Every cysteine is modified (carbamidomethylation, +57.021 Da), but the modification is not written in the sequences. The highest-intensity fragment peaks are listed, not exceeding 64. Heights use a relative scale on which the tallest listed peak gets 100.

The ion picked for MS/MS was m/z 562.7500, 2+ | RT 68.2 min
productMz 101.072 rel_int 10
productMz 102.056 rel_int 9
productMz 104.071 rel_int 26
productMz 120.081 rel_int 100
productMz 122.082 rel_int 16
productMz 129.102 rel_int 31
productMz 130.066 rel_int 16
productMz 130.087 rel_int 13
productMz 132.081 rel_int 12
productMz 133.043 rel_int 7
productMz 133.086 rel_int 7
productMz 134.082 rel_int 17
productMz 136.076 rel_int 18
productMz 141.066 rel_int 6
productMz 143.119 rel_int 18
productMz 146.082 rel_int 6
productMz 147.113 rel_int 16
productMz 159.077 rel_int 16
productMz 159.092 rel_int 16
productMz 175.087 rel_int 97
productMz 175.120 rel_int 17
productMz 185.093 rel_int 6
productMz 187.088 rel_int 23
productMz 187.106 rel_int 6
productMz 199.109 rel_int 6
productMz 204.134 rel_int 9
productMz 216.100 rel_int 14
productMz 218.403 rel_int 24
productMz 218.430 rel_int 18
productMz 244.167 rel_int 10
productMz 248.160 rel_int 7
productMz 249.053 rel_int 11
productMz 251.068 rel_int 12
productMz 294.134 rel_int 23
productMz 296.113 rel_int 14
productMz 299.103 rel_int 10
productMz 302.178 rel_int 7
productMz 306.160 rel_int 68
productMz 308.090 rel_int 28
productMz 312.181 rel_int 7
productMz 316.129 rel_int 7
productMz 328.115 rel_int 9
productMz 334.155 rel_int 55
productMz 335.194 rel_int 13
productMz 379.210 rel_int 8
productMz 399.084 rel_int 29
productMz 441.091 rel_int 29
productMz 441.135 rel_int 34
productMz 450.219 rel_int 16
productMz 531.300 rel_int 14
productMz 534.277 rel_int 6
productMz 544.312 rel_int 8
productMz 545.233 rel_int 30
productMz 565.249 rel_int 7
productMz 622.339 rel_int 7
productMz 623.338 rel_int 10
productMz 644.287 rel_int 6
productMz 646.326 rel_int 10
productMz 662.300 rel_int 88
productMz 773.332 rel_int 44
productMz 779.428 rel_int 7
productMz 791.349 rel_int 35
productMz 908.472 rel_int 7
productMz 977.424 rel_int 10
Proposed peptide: FWEPDDSTK - 0.99
Modifications: none
Calculated mass: 1123.4822 Da
Precursor mass error: +2.9 ppm
Share of listed intensity explained: 43%
Bond coverage: 8 of 8
Ions assigned: 120.08: immonium F; 662.30: y6; 306.16: a2; 334.16: b2; 773.33: y7-H2O; 791.35: y7; 129.10: y1-H2O; 159.09: immonium W; 147.11: y1; 450.22: y4; 335.19: y3; 130.09: y1-NH3; 977.42: y8; 328.12: int. PDD; 102.06: immonium E; 565.25: y5; 248.16: y2; 644.29: y6-H2O

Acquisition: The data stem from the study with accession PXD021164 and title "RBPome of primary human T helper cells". The sample derives from Homo sapiens. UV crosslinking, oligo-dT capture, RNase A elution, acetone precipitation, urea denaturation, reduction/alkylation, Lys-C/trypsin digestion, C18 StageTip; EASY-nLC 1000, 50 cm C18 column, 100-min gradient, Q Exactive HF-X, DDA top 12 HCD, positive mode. Experimental condition: material: CD4+ T helper cells (TH0 culture); treatment: UV crosslinking; extract: oligo-dT RNA interactome capture eluate, RNase treated. The peptides come from proteins digested with trypsin. Dissociation method: HCD.